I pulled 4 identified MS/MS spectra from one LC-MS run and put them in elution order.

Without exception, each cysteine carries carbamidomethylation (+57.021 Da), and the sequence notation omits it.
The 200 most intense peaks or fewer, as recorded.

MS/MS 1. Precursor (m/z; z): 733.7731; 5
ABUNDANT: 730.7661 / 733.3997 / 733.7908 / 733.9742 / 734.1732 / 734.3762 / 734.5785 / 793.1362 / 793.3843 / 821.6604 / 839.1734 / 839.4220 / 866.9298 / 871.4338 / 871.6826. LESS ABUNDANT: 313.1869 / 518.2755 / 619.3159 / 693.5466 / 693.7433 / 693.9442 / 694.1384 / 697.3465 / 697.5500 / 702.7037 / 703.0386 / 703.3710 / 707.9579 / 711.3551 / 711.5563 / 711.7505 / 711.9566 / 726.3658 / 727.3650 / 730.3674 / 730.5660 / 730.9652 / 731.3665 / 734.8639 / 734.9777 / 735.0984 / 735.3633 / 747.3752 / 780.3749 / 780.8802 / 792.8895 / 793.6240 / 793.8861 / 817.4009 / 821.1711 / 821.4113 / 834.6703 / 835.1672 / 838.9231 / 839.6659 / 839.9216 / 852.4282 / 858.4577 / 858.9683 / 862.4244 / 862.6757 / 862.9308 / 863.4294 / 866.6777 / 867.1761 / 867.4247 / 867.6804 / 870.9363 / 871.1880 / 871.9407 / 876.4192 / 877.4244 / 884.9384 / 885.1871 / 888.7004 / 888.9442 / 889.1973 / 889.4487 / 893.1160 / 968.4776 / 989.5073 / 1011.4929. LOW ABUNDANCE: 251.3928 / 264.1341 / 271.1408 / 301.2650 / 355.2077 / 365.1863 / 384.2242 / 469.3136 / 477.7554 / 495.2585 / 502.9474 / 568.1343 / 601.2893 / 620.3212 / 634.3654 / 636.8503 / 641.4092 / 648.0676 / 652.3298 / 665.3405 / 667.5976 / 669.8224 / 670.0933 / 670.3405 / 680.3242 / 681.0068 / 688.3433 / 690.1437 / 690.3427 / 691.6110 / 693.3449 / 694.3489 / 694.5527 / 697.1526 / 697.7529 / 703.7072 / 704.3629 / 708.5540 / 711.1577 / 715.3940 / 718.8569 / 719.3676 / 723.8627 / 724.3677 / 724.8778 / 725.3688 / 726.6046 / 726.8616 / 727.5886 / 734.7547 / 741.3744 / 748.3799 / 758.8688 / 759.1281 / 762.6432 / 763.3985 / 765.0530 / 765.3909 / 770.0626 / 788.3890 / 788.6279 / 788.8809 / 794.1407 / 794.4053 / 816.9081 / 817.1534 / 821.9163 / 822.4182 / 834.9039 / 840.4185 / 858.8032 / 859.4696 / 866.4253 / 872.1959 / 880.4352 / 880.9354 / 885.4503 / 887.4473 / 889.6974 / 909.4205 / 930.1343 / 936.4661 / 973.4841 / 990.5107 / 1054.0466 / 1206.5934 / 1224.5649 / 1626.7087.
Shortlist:
#1 LAQALHEMREQHDAQVRLYKEELEQTYHAK	0.90
Precursor mass error: +2.0 ppm | Matched intensity: 15% | Cleavages seen: 13 of 29
Peak annotations: 313.1869 b3, 355.2077 y3, 365.1863 y6-18^2+, 384.2242 b4, 495.2585 y8^2+, 518.2755 y4, 619.3159 y5, 620.3212 y5 13C, 634.3654 b6, 688.3433 y11^2+, 702.7037 y17^3+, 703.0386 y17^3+ 13C, 703.3710 y17^3+ 13C2, 703.7072 y17^3+ 13C3, 711.1577 y29^5+, 730.3674 prec-17^5+, 730.5660 prec-17^5+ 13C, 730.7661 prec-17^5+ 13C2, 730.9652 prec-17^5+ 13C3, 747.3752 y6, 748.3799 y6 13C, 763.3985 b7, 780.3749 b13^2+, 780.8802 b13^2+ 13C, 817.4009 y13-18^2+, 876.4192 y7, 877.4244 y7 13C, 973.4841 b24^3+, 989.5073 y8, 990.5107 y8 13C

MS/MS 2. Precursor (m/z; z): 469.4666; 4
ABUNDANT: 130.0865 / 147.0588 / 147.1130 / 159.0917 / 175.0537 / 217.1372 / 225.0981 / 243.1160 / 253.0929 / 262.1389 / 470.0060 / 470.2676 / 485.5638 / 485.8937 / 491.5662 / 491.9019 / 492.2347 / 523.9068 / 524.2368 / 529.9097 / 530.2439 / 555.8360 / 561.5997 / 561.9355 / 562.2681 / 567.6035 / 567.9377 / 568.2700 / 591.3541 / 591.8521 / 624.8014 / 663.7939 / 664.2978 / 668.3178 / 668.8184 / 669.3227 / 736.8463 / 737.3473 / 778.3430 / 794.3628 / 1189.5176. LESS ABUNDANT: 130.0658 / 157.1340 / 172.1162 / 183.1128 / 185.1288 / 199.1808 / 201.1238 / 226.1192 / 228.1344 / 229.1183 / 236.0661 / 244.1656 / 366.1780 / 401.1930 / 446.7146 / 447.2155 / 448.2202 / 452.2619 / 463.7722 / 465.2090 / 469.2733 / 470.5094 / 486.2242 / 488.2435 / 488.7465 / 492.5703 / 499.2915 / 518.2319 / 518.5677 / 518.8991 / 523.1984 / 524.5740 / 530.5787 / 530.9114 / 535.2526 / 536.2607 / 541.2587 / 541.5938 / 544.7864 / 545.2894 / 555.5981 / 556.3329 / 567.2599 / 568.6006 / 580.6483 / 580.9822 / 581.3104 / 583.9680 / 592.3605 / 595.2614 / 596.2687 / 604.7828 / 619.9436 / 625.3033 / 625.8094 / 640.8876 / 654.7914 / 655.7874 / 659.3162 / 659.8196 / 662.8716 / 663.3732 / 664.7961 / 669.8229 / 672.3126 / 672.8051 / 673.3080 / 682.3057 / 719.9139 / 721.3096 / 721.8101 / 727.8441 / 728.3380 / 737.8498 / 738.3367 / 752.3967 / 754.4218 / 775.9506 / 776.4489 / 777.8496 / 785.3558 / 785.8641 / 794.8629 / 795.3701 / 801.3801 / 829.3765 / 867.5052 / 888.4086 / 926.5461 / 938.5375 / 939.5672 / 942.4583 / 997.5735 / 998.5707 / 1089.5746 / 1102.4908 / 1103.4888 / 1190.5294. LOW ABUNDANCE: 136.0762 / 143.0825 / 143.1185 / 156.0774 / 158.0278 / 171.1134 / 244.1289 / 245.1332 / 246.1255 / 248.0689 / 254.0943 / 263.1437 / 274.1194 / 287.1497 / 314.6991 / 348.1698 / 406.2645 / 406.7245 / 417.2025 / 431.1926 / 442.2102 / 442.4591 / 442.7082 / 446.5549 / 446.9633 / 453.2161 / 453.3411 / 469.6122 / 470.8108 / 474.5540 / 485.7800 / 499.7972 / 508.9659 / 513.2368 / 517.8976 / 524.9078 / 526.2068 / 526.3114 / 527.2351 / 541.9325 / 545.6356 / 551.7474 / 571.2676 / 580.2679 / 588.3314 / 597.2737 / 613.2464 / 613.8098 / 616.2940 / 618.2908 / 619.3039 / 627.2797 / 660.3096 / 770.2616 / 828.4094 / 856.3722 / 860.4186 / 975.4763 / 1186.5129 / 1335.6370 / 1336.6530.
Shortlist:
#1 [+43.0058]-MLDHSCLFRHSWDK	0.99
Precursor mass error: +1.1 ppm | Matched intensity: 50% | Cleavages seen: 13 of 13
Peak annotations: 130.0865 y1-17, 147.0588 a1, 147.1130 y1, 159.0917 W immonium, 175.0537 b1, 201.1238 int(LD-28), 225.0981 int(HS), 229.1183 int(LD), 244.1289 y2-18, 246.1255 int(SW-28), 248.0689 int(SC), 253.0929 int(DH), 254.0943 int(DH) 13C, 262.1389 y2, 263.1437 y2 13C, 274.1194 int(SW), 366.1780 int(LDH), 431.1926 y3-17, 448.2202 y3, 465.2090 prec-17^4+, 488.2435 y7^2+, 488.7465 y7^2+ 13C, 491.5662 y11^3+, 491.9019 y11^3+ 13C, 492.2347 y11^3+ 13C2, 492.5703 y11^3+ 13C3, 526.2068 int(HSWD), 529.9097 y12^3+, 530.2439 y12^3+ 13C, 530.5787 y12^3+ 13C2, 530.9114 y12^3+ 13C3, 535.2526 y4, 536.2607 y4 13C, 544.7864 y8^2+, 545.2894 y8^2+ 13C, 567.6035 y13^3+, 567.9377 y13^3+ 13C, 568.2700 y13^3+ 13C2, 568.6006 y13^3+ 13C3, 616.2940 y9-17^2+, 624.8014 y9^2+, 625.3033 y9^2+ 13C, 625.8094 y9^2+ 13C2, 659.3162 y10-18^2+, 659.8196 y10-18^2+ 13C, 668.3178 y10^2+, 668.8184 y10^2+ 13C, 669.3227 y10^2+ 13C2, 669.8229 y10^2+ 13C3, 672.3126 y5, 727.8441 y11-18^2+, 736.8463 y11^2+, 737.3473 y11^2+ 13C, 737.8498 y11^2+ 13C2, 785.3558 y12-18^2+, 785.8641 y12-18^2+ 13C, 794.3628 y12^2+, 794.8629 y12^2+ 13C, 795.3701 y12^2+ 13C2, 828.4094 y6, 975.4763 y7, 1186.5129 b9-17, 1335.6370 y10
Apparently also in the isolation window: GAVAIADAIRGGLPK, charge 3, m/z 470.28; its peaks: 228.1344 b3, 244.1656 y2, 926.5461 y9, 938.5375 b10, 997.5735 y10

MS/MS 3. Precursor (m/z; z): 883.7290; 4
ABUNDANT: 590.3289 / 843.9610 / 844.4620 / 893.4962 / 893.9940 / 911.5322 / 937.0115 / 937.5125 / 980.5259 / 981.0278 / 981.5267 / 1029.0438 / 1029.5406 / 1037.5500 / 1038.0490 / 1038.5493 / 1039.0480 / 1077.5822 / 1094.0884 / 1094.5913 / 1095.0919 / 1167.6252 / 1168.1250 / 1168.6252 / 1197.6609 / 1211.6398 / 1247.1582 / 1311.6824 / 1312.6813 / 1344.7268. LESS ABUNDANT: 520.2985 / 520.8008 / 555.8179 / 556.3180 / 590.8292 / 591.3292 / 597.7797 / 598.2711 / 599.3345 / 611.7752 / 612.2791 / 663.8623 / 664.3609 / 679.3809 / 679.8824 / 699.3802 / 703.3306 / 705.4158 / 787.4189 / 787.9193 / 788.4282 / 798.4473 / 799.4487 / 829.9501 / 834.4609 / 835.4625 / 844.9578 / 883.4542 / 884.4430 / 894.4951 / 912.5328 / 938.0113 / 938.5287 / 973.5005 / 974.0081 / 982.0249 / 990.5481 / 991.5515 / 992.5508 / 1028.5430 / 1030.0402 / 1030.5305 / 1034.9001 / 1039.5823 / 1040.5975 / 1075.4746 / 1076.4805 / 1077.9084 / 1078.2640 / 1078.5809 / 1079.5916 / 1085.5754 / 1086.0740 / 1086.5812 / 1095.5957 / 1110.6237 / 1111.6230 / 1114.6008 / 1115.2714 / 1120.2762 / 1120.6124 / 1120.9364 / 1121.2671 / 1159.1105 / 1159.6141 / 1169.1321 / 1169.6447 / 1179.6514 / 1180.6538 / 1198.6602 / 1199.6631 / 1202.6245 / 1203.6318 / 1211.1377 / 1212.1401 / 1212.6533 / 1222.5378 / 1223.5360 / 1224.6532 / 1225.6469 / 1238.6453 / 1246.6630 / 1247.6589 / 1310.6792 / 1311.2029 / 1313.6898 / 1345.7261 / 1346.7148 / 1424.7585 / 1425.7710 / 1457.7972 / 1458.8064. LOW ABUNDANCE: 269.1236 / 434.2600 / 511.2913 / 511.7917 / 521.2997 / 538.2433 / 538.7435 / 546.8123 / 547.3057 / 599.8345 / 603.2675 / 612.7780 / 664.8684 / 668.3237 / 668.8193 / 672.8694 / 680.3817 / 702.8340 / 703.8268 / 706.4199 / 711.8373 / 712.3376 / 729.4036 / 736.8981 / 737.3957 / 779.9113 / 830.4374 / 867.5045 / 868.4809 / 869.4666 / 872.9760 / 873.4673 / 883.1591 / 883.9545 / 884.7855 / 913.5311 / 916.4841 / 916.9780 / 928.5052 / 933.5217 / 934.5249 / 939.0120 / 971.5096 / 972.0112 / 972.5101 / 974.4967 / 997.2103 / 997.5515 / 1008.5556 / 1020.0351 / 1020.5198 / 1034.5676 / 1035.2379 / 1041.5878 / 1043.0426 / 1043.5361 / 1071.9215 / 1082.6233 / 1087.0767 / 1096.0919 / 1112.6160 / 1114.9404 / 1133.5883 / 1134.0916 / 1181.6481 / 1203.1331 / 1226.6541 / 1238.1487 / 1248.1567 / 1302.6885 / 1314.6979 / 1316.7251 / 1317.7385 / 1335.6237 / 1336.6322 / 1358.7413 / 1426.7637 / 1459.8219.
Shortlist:
#1 TAEQLRVLQASFLNSSVLTDEELNRLRAQTK with an M+1 precursor	0.90
Matched intensity: 72% | Cleavages seen: 17 of 30
Peak annotations: 511.2913 b9-18^2+, 511.7917 b9-18^2+ 13C, 520.2985 b9^2+, 520.8008 b9^2+ 13C, 521.2997 b9^2+ 13C2, 546.8123 b10-18^2+, 547.3057 b10-17^2+, 555.8179 b10^2+, 556.3180 b10^2+ 13C, 590.3289 b11-18^2+, 590.8292 b11-18^2+ 13C, 591.3292 b11-18^2+ 13C2, 599.3345 b11^2+, 599.8345 b11^2+ 13C, 663.8623 b12-18^2+, 664.3609 b12-18^2+ 13C, 664.8684 b12-18^2+ 13C2, 672.8694 b12^2+, 679.3809 y11^2+, 679.8824 y11^2+ 13C, 680.3817 y11^2+ 13C2, 699.3802 b6, 729.4036 b13^2+, 736.8981 y12^2+, 737.3957 y12^2+ 13C, 787.4189 y13^2+, 787.9193 y13^2+ 13C, 788.4282 y13^2+ 13C2, 798.4473 b7, 799.4487 b7 13C, 829.9501 b15^2+, 843.9610 y14^2+, 844.4620 y14^2+ 13C, 844.9578 y14^2+ 13C2, 893.4962 y15^2+, 893.9940 y15^2+ 13C, 894.4951 y15^2+ 13C2, 911.5322 b8, 912.5328 b8 13C, 913.5311 b8 13C2, 928.5052 y16-17^2+, 937.0115 y16^2+, 937.5125 y16^2+ 13C, 938.0113 y16^2+ 13C2, 980.5259 y17^2+, 981.0278 y17^2+ 13C, 981.5267 y17^2+ 13C2, 982.0249 y17^2+ 13C3, 1028.5430 y18-18^2+, 1029.0438 y18-17^2+, 1029.5406 y18-17^2+ 13C, 1030.0402 y18-17^2+ 13C2, 1034.5676 y27^3+, 1034.9001 y27^3+ 13C, 1035.2379 y27^3+ 13C2, 1037.5500 y18^2+, 1038.0490 y18^2+ 13C, 1038.5493 y18^2+ 13C2, 1039.0480 y18^2+ 13C3, 1039.5823 b9, 1085.5754 y19-17^2+, 1086.0740 y19-17^2+ 13C, 1086.5812 y19-17^2+ 13C2, 1087.0767 y19-17^2+ 13C3, 1094.0884 y19^2+, 1094.5913 y19^2+ 13C, 1095.0919 y19^2+ 13C2, 1095.5957 y19^2+ 13C3, 1110.6237 b10, 1111.6230 b10 13C, 1120.2762 y29^3+, 1120.6124 y29^3+ 13C, 1159.1105 y20-17^2+, 1159.6141 y20-17^2+ 13C, 1167.6252 y20^2+, 1168.1250 y20^2+ 13C, 1168.6252 y20^2+ 13C2, 1169.1321 y20^2+ 13C3, 1179.6514 b11-18, 1180.6538 b11-18 13C, 1181.6481 b11-18 13C2, 1197.6609 b11, 1198.6602 b11 13C, 1199.6631 b11 13C2, 1202.6245 y21-17^2+, 1203.1331 y21-17^2+ 13C, 1203.6318 y21-17^2+ 13C2, 1211.1377 y21^2+, 1211.6398 y21^2+ 13C, 1212.1401 y21^2+ 13C2, 1238.1487 y22-17^2+, 1238.6453 y22-17^2+ 13C, 1246.6630 y22^2+, 1247.1582 y22^2+ 13C, 1247.6589 y22^2+ 13C2, 1248.1567 y22^2+ 13C3, 1310.6792 y23^2+, 1316.7251 a12, 1317.7385 a12 13C, 1344.7268 b12, 1345.7261 b12 13C

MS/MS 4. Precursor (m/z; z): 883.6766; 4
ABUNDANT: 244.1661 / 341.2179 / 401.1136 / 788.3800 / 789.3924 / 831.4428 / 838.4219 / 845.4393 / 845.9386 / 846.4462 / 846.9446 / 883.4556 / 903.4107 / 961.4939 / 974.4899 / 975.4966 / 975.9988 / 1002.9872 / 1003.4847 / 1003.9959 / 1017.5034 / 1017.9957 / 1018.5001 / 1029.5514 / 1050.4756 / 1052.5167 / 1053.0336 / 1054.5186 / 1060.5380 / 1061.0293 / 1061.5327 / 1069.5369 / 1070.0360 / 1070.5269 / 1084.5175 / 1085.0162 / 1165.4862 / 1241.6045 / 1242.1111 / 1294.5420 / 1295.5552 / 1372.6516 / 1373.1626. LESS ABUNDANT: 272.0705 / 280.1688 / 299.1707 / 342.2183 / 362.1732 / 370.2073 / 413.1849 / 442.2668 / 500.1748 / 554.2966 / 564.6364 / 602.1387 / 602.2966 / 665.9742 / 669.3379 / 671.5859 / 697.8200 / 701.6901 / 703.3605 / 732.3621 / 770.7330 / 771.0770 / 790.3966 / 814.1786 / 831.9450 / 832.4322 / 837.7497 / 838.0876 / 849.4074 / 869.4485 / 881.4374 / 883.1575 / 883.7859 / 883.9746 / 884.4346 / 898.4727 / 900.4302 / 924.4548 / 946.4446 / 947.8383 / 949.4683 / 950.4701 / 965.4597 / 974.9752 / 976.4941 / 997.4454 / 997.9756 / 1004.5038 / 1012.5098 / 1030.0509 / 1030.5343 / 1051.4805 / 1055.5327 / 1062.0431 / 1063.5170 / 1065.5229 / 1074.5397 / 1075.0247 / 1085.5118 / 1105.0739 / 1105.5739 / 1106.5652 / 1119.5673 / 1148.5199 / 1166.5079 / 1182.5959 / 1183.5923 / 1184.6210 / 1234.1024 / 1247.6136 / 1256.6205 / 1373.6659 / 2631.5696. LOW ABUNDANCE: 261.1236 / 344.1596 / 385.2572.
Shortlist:
#1 RPIFECFWNGRLIPYTSVEDFDWCTPPK with an M+1 precursor	0.90
Matched intensity: 43% | Cleavages seen: 13 of 27
Peak annotations: 244.1661 y2, 261.1236 int(PY), 341.2179 y3, 342.2183 y3 13C, 344.1596 int(PYT-18), 362.1732 int(PYT), 442.2668 y4, 602.2966 y5, 732.3621 b11^2+, 788.3800 y6, 845.4393 b13^2+, 845.9386 b13^2+ 13C, 846.4462 b13^2+ 13C2, 846.9446 b13^2+ 13C3, 903.4107 y7, 975.4966 b15^2+, 975.9988 b15^2+ 13C, 976.4941 b15^2+ 13C2, 1017.5034 b16-17^2+, 1050.4756 y8, 1051.4805 y8 13C, 1060.5380 b17-18^2+, 1061.0293 b17-17^2+, 1061.5327 b17-17^2+ 13C, 1062.0431 b17-17^2+ 13C2, 1069.5369 b17^2+, 1070.0360 b17^2+ 13C, 1165.4862 y9, 1183.5923 b19^2+, 1294.5420 y10, 1295.5552 y10 13C

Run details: The analysed material came from Homo sapiens. Sample conditions: strain: U2OS; treatment: hydroxyurea; time: 24 h; extract: His10-SUMO-2 conjugate purification (denaturing). Digestion protease: trypsin. Peptides were fragmented with HCD.